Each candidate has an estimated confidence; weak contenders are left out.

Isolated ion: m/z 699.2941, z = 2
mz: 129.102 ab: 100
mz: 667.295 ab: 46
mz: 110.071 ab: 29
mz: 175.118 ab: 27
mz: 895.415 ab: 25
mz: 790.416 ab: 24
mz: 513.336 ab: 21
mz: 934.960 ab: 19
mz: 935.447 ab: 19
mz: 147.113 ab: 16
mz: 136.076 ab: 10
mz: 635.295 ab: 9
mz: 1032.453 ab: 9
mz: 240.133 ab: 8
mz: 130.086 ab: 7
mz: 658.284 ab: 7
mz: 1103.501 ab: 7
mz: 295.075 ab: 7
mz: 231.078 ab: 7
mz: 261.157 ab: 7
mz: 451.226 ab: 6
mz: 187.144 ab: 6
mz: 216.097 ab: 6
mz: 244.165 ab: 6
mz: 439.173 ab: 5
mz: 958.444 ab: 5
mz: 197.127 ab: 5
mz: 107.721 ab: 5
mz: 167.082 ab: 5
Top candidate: M(ox)M(ox)AHSLEDFER - fairly confident, 90%
Calculated mass: 1396.5751 Da; Precursor mass error: -1.1 ppm; Source protein: 3-hydroxyacyl-CoA dehydrogenase type-2 (100114736, A0A7M7G9I7); Position in protein: 100-110; Species: Nasonia vitripennis; Observed mass: 1396.574 Da; Order taken from the database: A3-H4, S5-D8, F9-E10
Peak assignments: 110.07 (immonium H); 175.12 (y1); 231.08 (b2-CH4SO); 295.08 (b2); 439.17 (b4-CH4SO); 451.23 (y3); 667.30 (precursor-CH4SO++); 895.42 (y7); 1103.50 (y9)

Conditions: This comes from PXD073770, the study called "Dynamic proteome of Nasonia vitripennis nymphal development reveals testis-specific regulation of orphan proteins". The sample originates from Nasonia vitripennis. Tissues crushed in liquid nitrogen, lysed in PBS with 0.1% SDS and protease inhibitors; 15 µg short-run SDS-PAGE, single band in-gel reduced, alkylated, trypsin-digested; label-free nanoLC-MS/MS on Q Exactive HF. Proteins were digested with trypsin. MS/MS acquired on Q Exactive HF.